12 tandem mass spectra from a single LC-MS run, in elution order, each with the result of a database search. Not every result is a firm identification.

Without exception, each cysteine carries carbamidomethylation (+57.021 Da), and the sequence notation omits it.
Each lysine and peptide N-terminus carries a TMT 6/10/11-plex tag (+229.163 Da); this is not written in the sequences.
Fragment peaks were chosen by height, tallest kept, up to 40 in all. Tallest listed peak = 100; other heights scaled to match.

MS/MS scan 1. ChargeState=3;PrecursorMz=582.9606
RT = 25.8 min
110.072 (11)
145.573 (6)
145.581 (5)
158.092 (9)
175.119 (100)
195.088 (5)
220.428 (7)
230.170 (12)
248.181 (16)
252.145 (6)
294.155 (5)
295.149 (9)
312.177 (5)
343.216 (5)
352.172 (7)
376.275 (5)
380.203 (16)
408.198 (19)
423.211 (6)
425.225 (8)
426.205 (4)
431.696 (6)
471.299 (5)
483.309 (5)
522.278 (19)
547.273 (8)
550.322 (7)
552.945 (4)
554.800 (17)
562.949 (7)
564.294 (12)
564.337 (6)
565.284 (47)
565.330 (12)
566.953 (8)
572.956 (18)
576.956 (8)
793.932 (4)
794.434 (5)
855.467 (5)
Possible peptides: {"GVISSPDEIAAAGHR, carrying a calcium ion in place of two protons (+37.947 Da) at an undetermined site": "uncertain"}
Fragment ions:
* 175.119 = y1
* 312.177 = y2
* 431.696 = y8^2
* 158.092 = y1-NH3
* 295.149 = y2-NH3
* 352.172 = y3-NH3
* 423.211 = y4-NH3
* 565.284 = y6-NH3
* 576.956 = p-H2O^3
* 195.088 = internal GH
* 110.072 = Imm-H
* 230.170 = whole tag

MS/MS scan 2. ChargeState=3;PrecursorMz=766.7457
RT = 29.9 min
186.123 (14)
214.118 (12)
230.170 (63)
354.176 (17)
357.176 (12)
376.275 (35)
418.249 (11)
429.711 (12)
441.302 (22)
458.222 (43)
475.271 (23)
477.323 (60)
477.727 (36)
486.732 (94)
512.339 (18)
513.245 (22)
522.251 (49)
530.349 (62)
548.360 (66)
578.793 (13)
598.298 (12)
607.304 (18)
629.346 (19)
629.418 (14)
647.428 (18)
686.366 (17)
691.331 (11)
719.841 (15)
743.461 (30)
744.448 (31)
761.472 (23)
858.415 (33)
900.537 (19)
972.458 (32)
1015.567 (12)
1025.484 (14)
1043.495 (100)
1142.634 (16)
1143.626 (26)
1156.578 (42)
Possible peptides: not identified

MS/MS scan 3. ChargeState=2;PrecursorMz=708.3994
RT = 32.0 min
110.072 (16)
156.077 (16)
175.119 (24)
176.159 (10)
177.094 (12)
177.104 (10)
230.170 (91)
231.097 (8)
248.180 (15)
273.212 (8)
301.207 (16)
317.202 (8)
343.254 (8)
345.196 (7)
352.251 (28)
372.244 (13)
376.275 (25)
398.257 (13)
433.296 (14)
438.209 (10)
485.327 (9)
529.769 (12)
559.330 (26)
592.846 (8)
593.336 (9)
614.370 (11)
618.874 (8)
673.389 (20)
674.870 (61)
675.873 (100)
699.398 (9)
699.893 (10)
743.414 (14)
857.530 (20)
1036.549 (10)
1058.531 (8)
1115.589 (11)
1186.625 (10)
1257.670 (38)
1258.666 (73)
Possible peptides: no confident match

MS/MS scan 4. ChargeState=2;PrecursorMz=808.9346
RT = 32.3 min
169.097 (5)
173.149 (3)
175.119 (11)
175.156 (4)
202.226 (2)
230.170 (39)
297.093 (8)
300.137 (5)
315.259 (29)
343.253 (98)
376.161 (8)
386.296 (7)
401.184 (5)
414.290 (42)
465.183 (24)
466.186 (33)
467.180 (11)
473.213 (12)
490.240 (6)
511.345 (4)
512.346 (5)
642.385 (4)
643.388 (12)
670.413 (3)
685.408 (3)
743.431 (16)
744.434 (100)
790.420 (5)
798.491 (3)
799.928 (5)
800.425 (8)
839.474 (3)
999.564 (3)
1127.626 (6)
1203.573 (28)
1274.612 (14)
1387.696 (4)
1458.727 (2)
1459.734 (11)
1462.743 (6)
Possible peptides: {"LAPSSLNSQPW(diox)R": "probable"}
Theoretical neutral mass: 1615.8521 Da
Species: Oceanidesulfovibrio marinus
Fragment ions:
* 175.119 = y1
* 490.240 = y3
* 1203.573 = y10
* 1274.612 = y11
* 343.253 = b1
* 414.290 = b2
* 511.345 = b3
* 685.408 = b5
* 798.491 = b6
* 999.564 = b8
* 1127.626 = b9
* 376.161 = y2-NH3
* 473.213 = y3-NH3
* 401.184 = y6-H2O^2
* 315.259 = a1
* 386.296 = a2
* 799.928 = p-H2O^2
* 800.425 = p-NH3^2
* 169.097 = internal AP
* 230.170 = whole tag

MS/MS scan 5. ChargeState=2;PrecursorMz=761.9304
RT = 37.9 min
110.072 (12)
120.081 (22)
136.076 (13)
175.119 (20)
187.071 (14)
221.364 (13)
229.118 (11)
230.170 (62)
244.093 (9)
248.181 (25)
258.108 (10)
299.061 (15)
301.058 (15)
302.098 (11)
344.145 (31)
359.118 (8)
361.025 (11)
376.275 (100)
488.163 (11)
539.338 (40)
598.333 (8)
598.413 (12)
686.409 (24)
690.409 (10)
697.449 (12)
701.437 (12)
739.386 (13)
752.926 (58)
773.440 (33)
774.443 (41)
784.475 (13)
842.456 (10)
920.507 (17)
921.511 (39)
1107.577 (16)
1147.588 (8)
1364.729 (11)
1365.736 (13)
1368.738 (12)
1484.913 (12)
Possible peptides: none found

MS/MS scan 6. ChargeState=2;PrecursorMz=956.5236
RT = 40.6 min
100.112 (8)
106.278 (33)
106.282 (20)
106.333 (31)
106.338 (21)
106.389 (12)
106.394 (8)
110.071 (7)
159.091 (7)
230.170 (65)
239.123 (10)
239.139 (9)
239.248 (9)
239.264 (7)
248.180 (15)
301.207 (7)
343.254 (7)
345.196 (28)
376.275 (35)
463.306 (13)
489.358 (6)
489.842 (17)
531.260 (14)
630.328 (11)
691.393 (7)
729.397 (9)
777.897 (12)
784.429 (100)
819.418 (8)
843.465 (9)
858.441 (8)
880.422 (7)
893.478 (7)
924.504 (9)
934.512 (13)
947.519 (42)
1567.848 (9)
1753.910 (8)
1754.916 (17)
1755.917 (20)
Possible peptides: {"DGEVVEQITGAVSK with a sodium ion in place of a proton (+21.982 Da) (unlocalised)": "probable"}
Species: Oceanidesulfovibrio marinus
Fragment ions:
* 376.275 = y1
* 463.306 = y2
* 691.393 = y11^2
* 1567.848 = y13
* 784.429 = y13^2
* 345.196 = b1
* 531.260 = b3
* 630.328 = b4
* 729.397 = b5
* 880.422 = b6
* 947.519 = p-H2O^2
* 230.170 = whole tag

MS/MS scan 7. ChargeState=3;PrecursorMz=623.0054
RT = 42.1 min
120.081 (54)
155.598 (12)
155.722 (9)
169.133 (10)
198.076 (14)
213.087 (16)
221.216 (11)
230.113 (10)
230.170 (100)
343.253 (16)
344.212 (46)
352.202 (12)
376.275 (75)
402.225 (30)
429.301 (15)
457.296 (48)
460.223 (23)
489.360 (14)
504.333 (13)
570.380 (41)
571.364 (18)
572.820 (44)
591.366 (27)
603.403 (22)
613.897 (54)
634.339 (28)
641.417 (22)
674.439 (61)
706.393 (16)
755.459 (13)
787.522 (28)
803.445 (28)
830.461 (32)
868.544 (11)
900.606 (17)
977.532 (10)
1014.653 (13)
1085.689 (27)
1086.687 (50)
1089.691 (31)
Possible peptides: {"VW(diox)SPVFSPDSQK": "probable"}
Theoretical neutral mass: 1865.9929 Da
Species: Oceanidesulfovibrio marinus
Fragment ions:
* 376.275 = y1
* 504.333 = y2
* 591.366 = y3
* 706.393 = y4
* 803.445 = y5
* 402.225 = y5^2
* 634.339 = b3
* 830.461 = b5
* 977.532 = b6
* 120.081 = Imm-F
* 230.170 = whole tag

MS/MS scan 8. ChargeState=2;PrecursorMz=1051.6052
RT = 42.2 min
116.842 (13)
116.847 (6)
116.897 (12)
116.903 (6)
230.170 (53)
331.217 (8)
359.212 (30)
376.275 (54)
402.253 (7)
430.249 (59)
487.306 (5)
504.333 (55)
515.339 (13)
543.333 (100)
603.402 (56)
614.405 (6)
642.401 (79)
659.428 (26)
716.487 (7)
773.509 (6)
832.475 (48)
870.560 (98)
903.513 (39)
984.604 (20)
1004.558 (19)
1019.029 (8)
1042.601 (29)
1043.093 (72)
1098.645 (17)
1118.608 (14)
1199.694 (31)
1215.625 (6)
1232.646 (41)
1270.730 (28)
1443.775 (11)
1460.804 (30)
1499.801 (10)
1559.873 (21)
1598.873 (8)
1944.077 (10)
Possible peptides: {"EAIVW(kyn)ATNNPGIVQK": "probable"}
Theoretical neutral mass: 2101.1937 Da
Species: Oceanidesulfovibrio marinus
Fragment ions:
* 376.275 = y1
* 504.333 = y2
* 603.402 = y3
* 716.487 = y4
* 773.509 = y5
* 870.560 = y6
* 984.604 = y7
* 1098.645 = y8
* 1199.694 = y9
* 1270.730 = y10
* 1460.804 = y11
* 1559.873 = y12
* 359.212 = b1
* 430.249 = b2
* 543.333 = b3
* 642.401 = b4
* 832.475 = b5
* 903.513 = b6
* 1004.558 = b7
* 1118.608 = b8
* 1232.646 = b9
* 1499.801 = b12
* 1598.873 = b13
* 487.306 = y2-NH3
* 1443.775 = y11-NH3
* 1215.625 = b9-NH3
* 331.217 = a1
* 402.253 = a2
* 515.339 = a3
* 614.405 = a4
* 1042.601 = p-H2O^2
* 1043.093 = p-NH3^2
* 230.170 = whole tag

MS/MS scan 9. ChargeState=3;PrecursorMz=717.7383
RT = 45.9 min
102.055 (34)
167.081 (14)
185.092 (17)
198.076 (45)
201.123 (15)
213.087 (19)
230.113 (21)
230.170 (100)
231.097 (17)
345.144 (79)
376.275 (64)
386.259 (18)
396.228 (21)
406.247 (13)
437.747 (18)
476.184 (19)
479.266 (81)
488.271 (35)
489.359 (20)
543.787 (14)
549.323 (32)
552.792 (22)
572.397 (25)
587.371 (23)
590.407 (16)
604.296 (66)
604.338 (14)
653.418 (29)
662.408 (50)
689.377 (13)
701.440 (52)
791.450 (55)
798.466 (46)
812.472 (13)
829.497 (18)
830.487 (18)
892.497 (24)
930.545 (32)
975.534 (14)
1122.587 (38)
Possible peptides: {"ATFLETTEVTQE(-h2o)TLK": "uncertain", "ATFLETTEVTQET(-h2o)LK": "uncertain"}
Species: Oceanidesulfovibrio marinus
Fragment ions, taking the likeliest candidate:
* 376.275 = y1
* 489.359 = y2
* 590.407 = y3
* 701.440 = y4
* 829.497 = y5
* 930.545 = y6
* 549.323 = b3
* 662.408 = b4
* 791.450 = b5
* 892.497 = b6
* 1122.587 = b8
* 572.397 = y3-H2O
* 812.472 = y5-NH3
* 406.247 = y5-H2O^2
* 975.534 = b7-H2O
* 102.055 = Imm-E
* 230.170 = whole tag

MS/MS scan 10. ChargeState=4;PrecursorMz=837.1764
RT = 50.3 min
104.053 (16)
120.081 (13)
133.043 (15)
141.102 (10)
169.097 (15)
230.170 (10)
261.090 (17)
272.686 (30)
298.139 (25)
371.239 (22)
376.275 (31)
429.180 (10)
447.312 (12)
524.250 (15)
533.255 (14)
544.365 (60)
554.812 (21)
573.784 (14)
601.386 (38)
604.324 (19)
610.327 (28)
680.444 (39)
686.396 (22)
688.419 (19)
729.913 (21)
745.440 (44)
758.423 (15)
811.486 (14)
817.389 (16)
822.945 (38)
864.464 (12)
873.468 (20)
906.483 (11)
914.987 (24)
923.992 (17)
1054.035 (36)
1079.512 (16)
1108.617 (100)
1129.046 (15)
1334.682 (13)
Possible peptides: {"TDANGEFTVGIPHAGW(diox)WGVCALGSGPAK": "outside chance", "TDANGEFTVGIPHAGWW(diox)GVCALGSGPAK": "outside chance"}
Fragment ions, taking the likeliest candidate:
* 376.275 = y1
* 447.312 = y2
* 544.365 = y3
* 272.686 = y3^2
* 601.386 = y4
* 688.419 = y5
* 745.440 = y6
* 817.389 = b6
* 1334.682 = b11
* 1079.512 = b18^2
* 1129.046 = b19^2
* 1054.035 = y18-H2O^2
* 120.081 = Imm-F
* 133.043 = Imm-C(cam)
* 230.170 = whole tag

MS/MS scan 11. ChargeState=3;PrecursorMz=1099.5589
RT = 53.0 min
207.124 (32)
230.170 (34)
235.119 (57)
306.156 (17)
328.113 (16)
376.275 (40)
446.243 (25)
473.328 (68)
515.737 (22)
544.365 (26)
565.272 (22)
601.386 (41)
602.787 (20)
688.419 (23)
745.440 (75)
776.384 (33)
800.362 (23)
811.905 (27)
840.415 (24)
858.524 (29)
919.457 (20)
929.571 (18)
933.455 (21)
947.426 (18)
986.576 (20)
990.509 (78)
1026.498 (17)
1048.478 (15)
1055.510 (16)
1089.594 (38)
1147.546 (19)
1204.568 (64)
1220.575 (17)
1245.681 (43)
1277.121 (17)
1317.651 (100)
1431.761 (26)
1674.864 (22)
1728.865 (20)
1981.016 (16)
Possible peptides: {"TDAN(-nh3)GEFTVGIPHAGWWGVCALGSGPAK": "favoured"}
Fragment ions:
* 376.275 = y1
* 544.365 = y3
* 601.386 = y4
* 688.419 = y5
* 745.440 = y6
* 858.524 = y7
* 1089.594 = y9
* 1245.681 = y11
* 1431.761 = y12
* 1674.864 = y14
* 990.509 = y17^2
* 446.243 = b2
* 800.362 = b6
* 947.426 = b7
* 1048.478 = b8
* 1147.546 = b9
* 1204.568 = b10
* 1317.651 = b11
* 776.384 = b13^2
* 811.905 = b14^2
* 840.415 = b15^2
* 933.455 = b16^2
* 1026.498 = b17^2
* 1728.865 = y15-NH3
* 207.124 = internal PH-CO
* 235.119 = internal PH
* 306.156 = internal PHA
* 230.170 = whole tag

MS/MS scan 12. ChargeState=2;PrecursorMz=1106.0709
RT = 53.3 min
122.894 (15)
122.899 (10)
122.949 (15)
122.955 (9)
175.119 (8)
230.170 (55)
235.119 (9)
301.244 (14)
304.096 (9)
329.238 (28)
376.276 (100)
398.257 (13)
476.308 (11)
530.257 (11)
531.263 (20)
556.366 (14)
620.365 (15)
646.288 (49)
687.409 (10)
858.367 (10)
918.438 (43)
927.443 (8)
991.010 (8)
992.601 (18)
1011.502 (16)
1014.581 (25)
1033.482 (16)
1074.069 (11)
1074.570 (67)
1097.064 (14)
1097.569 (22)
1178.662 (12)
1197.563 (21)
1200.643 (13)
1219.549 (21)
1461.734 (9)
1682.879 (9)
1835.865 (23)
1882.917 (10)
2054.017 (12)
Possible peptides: {"VFYEQDADLGFLADK with a sodium ion in place of a proton (+21.982 Da); the site is not settled": "uncertain"}
Fragment ions:
* 376.276 = y1
* 992.601 = y7
* 1178.662 = y9
* 1882.917 = y14
* 329.238 = b1
* 476.308 = b2
* 1033.482 = b6
* 1219.549 = b8
* 1835.865 = b14
* 301.244 = a1
* 1097.064 = p-H2O^2
* 1097.569 = p-NH3^2
* 230.170 = whole tag

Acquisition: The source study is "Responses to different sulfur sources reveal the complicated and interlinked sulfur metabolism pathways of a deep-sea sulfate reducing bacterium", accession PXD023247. This one is from Oceanidesulfovibrio marinus. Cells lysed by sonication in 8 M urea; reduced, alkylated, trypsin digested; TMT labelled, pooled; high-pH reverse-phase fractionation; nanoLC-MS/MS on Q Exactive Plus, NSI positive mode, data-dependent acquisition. Sample conditions: run type: fraction series; strain: CS1; material: cells. The proteins were cleaved with trypsin. Instrument: Q Exactive Plus, HCD.